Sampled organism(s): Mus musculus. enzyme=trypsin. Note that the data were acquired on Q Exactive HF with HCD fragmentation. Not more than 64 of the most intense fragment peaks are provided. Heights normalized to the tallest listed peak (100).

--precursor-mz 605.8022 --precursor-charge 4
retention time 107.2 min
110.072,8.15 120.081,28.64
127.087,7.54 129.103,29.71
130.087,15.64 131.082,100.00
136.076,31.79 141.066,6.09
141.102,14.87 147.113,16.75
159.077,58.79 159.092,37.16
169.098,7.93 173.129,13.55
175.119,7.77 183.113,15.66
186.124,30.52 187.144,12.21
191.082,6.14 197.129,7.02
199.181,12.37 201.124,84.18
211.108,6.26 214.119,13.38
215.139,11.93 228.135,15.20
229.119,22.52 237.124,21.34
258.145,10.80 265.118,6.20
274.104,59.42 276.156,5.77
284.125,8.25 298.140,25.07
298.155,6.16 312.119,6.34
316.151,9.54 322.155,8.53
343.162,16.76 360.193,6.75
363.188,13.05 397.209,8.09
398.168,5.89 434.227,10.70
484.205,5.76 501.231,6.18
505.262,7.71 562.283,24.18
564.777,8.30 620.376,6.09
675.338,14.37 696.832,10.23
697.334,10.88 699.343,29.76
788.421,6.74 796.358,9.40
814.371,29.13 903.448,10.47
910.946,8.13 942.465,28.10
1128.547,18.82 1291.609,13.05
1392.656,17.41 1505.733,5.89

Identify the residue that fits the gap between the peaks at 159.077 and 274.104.
Delta = 115.027; match: aspartate (D) (residue mass 115.027).

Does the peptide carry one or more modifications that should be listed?
No.

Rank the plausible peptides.
SADLNVDSIITYWKDHGAASEK
Est. probability: 99%
Other candidates: none

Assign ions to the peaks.
H immonium 110.072, y1-H2O 129.103, y1-NH3 130.087, a2 131.082, Y immonium 136.076, b2-H2O 141.066, y1 147.113, b2 159.077, W immonium 159.092, internal SI-CO 173.129, internal SI-H2O 183.113, internal NV-CO 186.124, internal IT-CO 187.144, internal IT-H2O 197.129, internal SI 201.124, internal NV 214.119, internal IT 215.139, internal LN 228.135, internal DL 229.119, internal TY-CO 237.124, y2-H2O 258.145, internal TY 265.118, b3 274.104, y2 276.156, internal DSI-H2O 298.140, internal DSI 316.151, internal DLN 343.162, y3 363.188, y4 434.227, b5-NH3 484.205, b5 501.231, y5 505.262, y6 562.283, y10(2+) 564.777, y12(2+) 696.832, y12(2+) iso1 697.334, y7 699.343, y8-H2O 796.358, y8 814.371, y16(2+) 910.946, y9 942.465, y10 1128.547, y11 1291.609, y12 1392.656, y13 1505.733

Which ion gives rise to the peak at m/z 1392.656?
The ion at m/z 1392.656 is y12, corresponding to the last 12 residues (TYWKDHGAASEK), charge 1+.

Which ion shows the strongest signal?
The identity of the m/z 131.082 peak is a2: the first 2 residues (SA), charge 1+, minus CO.

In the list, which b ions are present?
b2, b3 and b5.

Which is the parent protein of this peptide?
Chitinase-like protein 4 (Chil4, Q91Z98), residues 238 to 259.